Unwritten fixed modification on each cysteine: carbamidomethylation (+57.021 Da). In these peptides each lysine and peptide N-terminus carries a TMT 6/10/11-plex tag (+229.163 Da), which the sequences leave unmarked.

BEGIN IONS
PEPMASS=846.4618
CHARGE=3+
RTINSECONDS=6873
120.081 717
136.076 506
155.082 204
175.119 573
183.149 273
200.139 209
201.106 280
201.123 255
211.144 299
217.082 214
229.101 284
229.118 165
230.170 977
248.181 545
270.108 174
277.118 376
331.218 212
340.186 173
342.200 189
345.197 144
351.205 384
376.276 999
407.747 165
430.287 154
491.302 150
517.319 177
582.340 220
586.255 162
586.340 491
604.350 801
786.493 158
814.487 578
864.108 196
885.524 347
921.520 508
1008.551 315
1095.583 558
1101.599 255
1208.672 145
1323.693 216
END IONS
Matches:
#1 TVSSPLATDLDLSSPLEFFLR (99%)
Modified residues: only the fixed ones
Molecular formula: C113[13C]4H186N25[15N]O36
Monoisotopic mass: 2536.3628 Da
Precursor error: +0.3 ppm
Matched intensity: 68%
Bonds covered: 14 of 20
Residues whose order the peaks leave open: P5-L6, T8-D9, P15-E17, F18-L20
Explained peaks: immonium F at 120.081; y1 at 175.119; internal PL-CO at 183.149; internal LS at 201.123; internal PL at 211.144; internal TD at 217.082; internal DL at 229.118; whole tag at 230.170; internal EF at 277.118; b1 at 331.218; internal PLE at 340.186; internal LDL at 342.200; b2 at 430.287; b3 at 517.319; y4 at 582.340; b4-H2O at 586.340; b4 at 604.350; a6 at 786.493; b6 at 814.487; b7 at 885.524; y7 at 921.520; y8 at 1008.551; y9 at 1095.583; b9 at 1101.599; y10 at 1208.672; y11 at 1323.693

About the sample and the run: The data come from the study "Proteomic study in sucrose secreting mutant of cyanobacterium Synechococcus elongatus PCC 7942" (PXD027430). This sample is of Synechococcus elongatus PCC 7942 = FACHB-805 origin. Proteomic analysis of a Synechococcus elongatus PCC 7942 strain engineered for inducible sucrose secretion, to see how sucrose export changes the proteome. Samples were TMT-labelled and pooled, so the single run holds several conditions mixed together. Sample conditions: strain: PCC 7942. Enzyme used for proteolysis: trypsin. Acquisition was done on Q Exactive HF.